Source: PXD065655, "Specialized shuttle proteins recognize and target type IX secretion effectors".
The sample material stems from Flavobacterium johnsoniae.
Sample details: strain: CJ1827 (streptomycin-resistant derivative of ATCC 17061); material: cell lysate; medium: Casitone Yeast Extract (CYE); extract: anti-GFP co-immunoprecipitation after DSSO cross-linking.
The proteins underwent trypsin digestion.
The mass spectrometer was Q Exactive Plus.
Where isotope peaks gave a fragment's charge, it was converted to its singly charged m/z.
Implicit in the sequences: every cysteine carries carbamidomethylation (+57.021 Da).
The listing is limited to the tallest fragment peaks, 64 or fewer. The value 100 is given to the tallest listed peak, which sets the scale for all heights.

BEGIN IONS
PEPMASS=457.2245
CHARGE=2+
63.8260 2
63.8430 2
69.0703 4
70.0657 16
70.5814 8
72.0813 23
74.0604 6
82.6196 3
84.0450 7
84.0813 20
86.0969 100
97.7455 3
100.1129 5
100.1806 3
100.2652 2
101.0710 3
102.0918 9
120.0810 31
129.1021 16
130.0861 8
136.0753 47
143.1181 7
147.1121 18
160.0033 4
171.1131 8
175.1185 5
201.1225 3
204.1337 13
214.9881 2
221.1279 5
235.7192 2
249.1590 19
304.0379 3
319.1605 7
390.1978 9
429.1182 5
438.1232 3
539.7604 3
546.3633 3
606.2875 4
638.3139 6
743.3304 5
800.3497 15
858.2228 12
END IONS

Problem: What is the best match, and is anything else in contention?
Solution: IGYNFDGK 99%

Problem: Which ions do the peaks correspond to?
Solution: 147.1121 (y1), 204.1337 (y2), 319.1605 (y3), 743.3304 (y6), 800.3497 (y7), 171.1131 (b2), 129.1021 (y1-H2O), 130.0861 (y1-NH3), 143.1181 (a2), 84.0813 (imm K-NH3), 86.0969 (imm L/I), 120.0810 (imm F), 136.0753 (imm Y)